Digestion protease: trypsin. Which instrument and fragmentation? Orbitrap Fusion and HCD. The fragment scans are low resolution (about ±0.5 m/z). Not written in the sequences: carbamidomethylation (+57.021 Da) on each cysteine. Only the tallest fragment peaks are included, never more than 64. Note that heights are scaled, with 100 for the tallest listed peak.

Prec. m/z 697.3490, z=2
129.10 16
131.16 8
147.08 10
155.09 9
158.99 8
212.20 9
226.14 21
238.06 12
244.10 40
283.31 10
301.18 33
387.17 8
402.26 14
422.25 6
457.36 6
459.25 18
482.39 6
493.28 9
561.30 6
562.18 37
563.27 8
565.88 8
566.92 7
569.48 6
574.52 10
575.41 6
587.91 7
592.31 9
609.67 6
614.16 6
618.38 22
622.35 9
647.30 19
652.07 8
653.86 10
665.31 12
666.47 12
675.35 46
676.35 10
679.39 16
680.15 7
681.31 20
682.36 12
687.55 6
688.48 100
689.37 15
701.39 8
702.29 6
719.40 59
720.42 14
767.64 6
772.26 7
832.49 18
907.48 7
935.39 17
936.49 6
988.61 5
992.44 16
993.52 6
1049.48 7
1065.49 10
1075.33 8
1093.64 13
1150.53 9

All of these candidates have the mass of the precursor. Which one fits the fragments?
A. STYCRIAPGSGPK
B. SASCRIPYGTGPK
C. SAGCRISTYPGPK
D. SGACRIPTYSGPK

B, that is, SASCRIPYGTGPK. Matching the b and y ions to the spectrum gives 7 for A, 22 for B, 10 for C and 9 for D.

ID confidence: almost certain, 99%
Ions assigned: 688.48 (prec-H2O^2+), 719.40 (y7), 675.35 (b6), 244.10 (y2), 562.18 (b5), 301.18 (y3), 618.38 (y11^2+), 226.14 (y2-H2O), 647.30 (a6), 459.25 (y5), 832.49 (y8), 935.39 (b8), 992.44 (b9), 129.10 (y1-H2O), 720.42 (y7 isotope), 402.26 (y4), 1093.64 (b10), 653.86 (y12^2+), 147.08 (y1), 1065.49 (a10), 676.35 (b6 isotope), 1150.53 (b11), 622.35 (y6), 701.39 (y7-H2O), 131.16 (a2), 158.99 (b2), 563.27 (b5 isotope), 565.88 (y10-H2O^2+), 772.26 (b7), 907.48 (a8), 936.49 (b8 isotope), 993.52 (b9 isotope), 988.61 (y9)